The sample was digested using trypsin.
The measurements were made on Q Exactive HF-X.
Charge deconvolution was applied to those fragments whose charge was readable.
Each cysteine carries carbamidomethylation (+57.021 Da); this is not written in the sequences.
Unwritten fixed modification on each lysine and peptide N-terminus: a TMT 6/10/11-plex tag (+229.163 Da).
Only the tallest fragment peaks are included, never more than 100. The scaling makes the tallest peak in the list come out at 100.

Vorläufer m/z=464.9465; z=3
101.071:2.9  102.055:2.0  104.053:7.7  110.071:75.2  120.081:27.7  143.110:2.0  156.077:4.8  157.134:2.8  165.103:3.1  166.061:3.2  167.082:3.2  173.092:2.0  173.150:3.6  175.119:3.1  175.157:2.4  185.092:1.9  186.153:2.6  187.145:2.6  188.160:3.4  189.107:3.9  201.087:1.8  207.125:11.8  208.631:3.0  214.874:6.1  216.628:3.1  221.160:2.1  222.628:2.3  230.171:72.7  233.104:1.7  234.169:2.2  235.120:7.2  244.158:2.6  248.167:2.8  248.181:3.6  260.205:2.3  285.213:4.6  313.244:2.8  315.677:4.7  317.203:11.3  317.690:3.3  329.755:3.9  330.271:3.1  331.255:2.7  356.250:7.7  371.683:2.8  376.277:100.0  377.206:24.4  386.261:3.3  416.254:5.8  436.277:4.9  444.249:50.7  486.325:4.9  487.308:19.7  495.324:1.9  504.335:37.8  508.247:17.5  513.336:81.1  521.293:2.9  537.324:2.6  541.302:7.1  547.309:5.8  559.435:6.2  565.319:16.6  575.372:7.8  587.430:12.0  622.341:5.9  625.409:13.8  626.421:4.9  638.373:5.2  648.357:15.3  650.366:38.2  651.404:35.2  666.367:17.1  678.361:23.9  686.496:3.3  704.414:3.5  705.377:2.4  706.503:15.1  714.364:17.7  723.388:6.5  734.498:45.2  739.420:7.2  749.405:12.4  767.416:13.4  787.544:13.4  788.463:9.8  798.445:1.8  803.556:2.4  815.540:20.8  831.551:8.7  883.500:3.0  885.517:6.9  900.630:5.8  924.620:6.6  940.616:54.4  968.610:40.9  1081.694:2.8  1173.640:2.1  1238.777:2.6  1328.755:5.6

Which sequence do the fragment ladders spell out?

Precursor: m/z 464.9465; charge: 3+; neutral mass: 1391.818 Da.

y series, C-terminal end first, starting from the mass of water plus a proton (19.018):
y1 376.277: +357.259 = K(+229.16)
y2 513.336: +137.059 = H
y3 626.421: +113.085 = L/I
Step from the final y ion to the whole peptide (MH+): 766.40 = an unassigned stretch

b ladder from the N-terminus, baseline proton = 1.007:
b1 317.203: +316.196 = S with the terminal +229.16
b3 565.319: +248.116 = tentatively F + T, order unknown
b4 666.367: +101.048 = T
b5 767.416: +101.049 = T
Between the last b ion and the whole peptide (MH+ - H2O): 607.40 = an unassigned stretch

What the steps support is S[gap 248.116]TTLHK; they leave the rest open. Mass does not tell L from I, so L stands for either.

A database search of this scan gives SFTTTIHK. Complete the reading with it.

The gap of 248.116 is FT, calculated 248.116.
Peptide mass: 1391.818 Da (calculated).

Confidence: near certain
Ions assigned: 110.071 is H immonium, 120.081 is F immonium, 230.171 is intact tag, 317.203 is b1+, 376.277 is y1+, 436.277 is a2+, 495.324 is y2-H2O+, 513.336 is y2+, 537.324 is a3+, 547.309 is b3-H2O+, 565.319 is b3+, 626.421 is y3+, 638.373 is a4+, 648.357 is b4-H2O+, 666.367 is b4+, 739.420 is a5+, 749.405 is b5-H2O+, 767.416 is b5+